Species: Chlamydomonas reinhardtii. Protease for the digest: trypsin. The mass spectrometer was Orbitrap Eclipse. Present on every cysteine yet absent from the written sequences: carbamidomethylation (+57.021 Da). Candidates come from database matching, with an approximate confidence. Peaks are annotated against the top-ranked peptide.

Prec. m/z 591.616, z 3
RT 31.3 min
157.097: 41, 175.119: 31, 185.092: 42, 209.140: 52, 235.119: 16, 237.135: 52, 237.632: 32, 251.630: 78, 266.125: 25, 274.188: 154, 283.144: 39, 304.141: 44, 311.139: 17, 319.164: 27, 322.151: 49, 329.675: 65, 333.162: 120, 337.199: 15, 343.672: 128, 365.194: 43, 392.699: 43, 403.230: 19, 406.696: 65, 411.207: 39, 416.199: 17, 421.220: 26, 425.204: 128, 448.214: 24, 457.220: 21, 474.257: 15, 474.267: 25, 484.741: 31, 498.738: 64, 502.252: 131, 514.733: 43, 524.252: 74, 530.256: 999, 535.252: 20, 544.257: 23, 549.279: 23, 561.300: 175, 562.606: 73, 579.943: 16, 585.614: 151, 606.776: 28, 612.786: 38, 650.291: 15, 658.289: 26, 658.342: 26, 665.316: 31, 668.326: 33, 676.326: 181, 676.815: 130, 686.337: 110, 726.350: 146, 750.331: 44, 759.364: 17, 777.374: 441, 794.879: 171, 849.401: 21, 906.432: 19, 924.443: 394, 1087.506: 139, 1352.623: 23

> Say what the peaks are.
157.10 [a2] | 175.12 [y1] | 185.09 [b2] | 209.14 [internal HV-CO] | 235.12 [internal PH] | 237.14 [internal HV] | 266.13 [internal GAH] | 274.19 [y2] | 283.14 [internal YF-CO] | 304.14 [b3-H2O] | 311.14 [internal YF] | 322.15 [b3] | 343.67 [b7 2+] | 365.19 [internal HVGA] | 403.23 [y3] | 416.20 [b8-H2O 2+] | 421.22 [b4] | 425.20 [b8 2+] | 474.27 [y4] | 498.74 [b9 2+] | 530.26 [y14 3+] | 535.25 [y9-H2O 2+] | 544.26 [y9 2+] | 549.28 [b6] | 561.30 [y5] | 562.61 [y15 3+] | 585.61 [parent-H2O 3+] | 606.78 [b11 2+] | 612.79 [y10 2+] | 650.29 [b12 2+] | 658.34 [a7] | 668.33 [b7-H2O] | 676.33 [y6] | 676.82 [y12 2+] | 686.34 [b7] | 726.35 [y13 2+] | 750.33 [b14 2+] | 759.36 [y7-H2O] | 777.37 [y7] | 794.88 [y14 2+] | 849.40 [b8] | 906.43 [y8-H2O] | 924.44 [y8] | 1087.51 [y9] | 1352.62 [y12]

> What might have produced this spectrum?
SPHVGAHYFTDSAEVR (very strong)